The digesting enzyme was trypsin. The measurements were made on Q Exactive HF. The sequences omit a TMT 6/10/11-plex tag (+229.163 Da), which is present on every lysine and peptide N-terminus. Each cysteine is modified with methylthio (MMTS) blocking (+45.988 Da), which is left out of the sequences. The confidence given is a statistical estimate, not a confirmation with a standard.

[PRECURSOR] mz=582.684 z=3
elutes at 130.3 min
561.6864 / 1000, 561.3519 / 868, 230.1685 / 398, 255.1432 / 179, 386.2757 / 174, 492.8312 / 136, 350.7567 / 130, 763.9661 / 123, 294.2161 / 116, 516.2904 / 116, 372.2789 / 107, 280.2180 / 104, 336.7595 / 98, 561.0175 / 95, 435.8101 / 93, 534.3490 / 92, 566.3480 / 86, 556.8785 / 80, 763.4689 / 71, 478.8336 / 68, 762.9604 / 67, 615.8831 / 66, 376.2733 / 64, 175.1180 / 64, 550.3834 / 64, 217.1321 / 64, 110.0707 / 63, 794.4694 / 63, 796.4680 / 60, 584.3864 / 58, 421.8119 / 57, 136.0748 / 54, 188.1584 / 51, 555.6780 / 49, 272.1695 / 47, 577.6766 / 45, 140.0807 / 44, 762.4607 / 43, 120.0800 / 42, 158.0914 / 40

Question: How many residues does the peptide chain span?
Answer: It has 11 residues.

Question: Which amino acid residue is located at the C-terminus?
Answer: Residue: arginine (R).

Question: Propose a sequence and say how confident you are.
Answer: {"KLAVNM[Oxidation]VPFPR": "99%"}

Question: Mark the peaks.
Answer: 175.12 (y1), 272.17 (y2), 516.29 (y4), 294.22 (b1 2+), 350.76 (b2 2+), 386.28 (b3 2+), 435.81 (b4 2+), 492.83 (b5 2+), 566.35 (b6 2+), 615.88 (b7 2+), 158.09 (y1-NH3), 255.14 (y2-NH3), 561.35 (precursor-CH4SO 3+), 120.08 (immonium F), 230.17 (cleaved tag), 561.69 (precursor-CH4SO 3+ isotope)

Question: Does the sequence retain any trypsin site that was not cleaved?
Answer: 1; cleavage was missed after K1.

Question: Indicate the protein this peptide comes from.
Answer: Tubulin beta-3 chain (Tubb3, Q9ERD7, Mus musculus), residues 252 to 262 (shared; other genes: 15).

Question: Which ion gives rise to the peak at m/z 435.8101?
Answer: m/z 435.8101 = b4 2+; the first 4 residues (KLAV), charge 2+.